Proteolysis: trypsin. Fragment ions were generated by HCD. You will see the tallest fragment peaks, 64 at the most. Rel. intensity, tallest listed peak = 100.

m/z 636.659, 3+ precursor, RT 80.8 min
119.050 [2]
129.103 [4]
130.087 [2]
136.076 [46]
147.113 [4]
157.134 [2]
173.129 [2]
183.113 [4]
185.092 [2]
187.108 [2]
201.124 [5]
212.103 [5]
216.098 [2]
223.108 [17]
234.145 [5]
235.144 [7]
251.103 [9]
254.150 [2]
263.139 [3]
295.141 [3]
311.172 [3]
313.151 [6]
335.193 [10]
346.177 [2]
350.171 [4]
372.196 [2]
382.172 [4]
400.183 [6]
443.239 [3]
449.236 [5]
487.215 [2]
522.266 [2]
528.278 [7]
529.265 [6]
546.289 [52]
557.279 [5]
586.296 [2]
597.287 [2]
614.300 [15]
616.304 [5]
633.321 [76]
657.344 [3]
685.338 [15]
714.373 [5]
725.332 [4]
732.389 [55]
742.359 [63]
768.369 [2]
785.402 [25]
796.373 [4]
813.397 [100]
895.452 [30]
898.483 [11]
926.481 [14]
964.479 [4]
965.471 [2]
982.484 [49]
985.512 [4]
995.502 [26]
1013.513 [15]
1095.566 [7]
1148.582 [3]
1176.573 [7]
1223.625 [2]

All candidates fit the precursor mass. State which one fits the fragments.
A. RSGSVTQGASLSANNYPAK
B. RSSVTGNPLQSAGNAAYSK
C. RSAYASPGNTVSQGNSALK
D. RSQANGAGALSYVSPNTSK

D

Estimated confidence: near certain
Identified fragments: 147.11 is y(1), 234.15 is y(2), 335.19 is y(3), 449.24 is y(4), 546.29 is y(5), 633.32 is y(6), 732.39 is y(7), 895.45 is y(8), 982.48 is y(9), 1095.57 is y(10), 1223.63 is y(12), 372.20 is b(3), 443.24 is b(4), 557.28 is b(5), 614.30 is b(6), 685.34 is b(7), 742.36 is b(8), 813.40 is b(9), 926.48 is b(10), 1013.51 is b(11), 1176.57 is b(12), 129.10 is y(1)-H2O, 130.09 is y(1)-NH3, 528.28 is y(5)-H2O, 529.27 is y(5)-NH3, 714.37 is y(7)-H2O, 964.48 is y(9)-H2O, 725.33 is b(8)-NH3, 796.37 is b(9)-NH3, 995.50 is b(11)-H2O, 657.34 is a(7), 785.40 is a(9), 898.48 is a(10), 985.51 is a(11), 1148.58 is a(12), 173.13 is int. LS-CO, 183.11 is int. LS-H2O, 185.09 is int. SP, 187.11 is int. VS, 201.12 is int. LS, 212.10 is int. PN, 216.10 is int. SQ, 223.11 is int. SY-CO, 235.14 is int. YV-CO, 251.10 is int. SY, 263.14 is int. YV, 295.14 is int. PNT-H2O, 313.15 is int. PNT, 350.17 is int. SYV, 400.18 is int. SPNT, 136.08 is Imm-Y